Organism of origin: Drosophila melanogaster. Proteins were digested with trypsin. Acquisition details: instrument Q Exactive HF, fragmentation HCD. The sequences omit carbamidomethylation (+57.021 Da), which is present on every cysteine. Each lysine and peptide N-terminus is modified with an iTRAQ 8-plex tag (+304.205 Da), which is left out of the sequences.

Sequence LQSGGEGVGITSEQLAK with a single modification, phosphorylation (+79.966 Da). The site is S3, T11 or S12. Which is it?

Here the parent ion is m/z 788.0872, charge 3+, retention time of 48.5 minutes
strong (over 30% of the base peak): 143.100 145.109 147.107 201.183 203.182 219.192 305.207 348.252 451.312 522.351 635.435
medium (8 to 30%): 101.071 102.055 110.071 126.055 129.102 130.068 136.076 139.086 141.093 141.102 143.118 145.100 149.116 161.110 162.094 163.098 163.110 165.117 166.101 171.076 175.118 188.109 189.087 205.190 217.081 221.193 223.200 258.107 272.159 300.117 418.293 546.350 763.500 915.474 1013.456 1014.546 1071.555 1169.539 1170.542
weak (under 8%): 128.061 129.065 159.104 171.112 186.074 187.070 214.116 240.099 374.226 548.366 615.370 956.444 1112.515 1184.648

The site is S3, that is, LQS[Phospho]GGEGVGITSEQLAK. A modification at S3 accounts for b6 at 956.444, b7 at 1013.456 and b9 at 1169.539, whereas one at T11 does not. The ions b6 at 956.444, b7 at 1013.456 and b9 at 1169.539 fit S3 and not S12.

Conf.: 0.99
Ions assigned:
451.312,y1
522.351,y2
635.435,y3
763.500,y4
418.293,b1
546.350,b2
956.444,b6
1013.456,b7
1112.515,b8
1169.539,b9
615.370,b3-H3PO4
915.474,b7-H3PO4
1014.546,b8-H3PO4
1071.555,b9-H3PO4
1184.648,b10-H3PO4
214.116,int GVG
272.159,int GIT
101.071,Imm-Q
102.055,Imm-E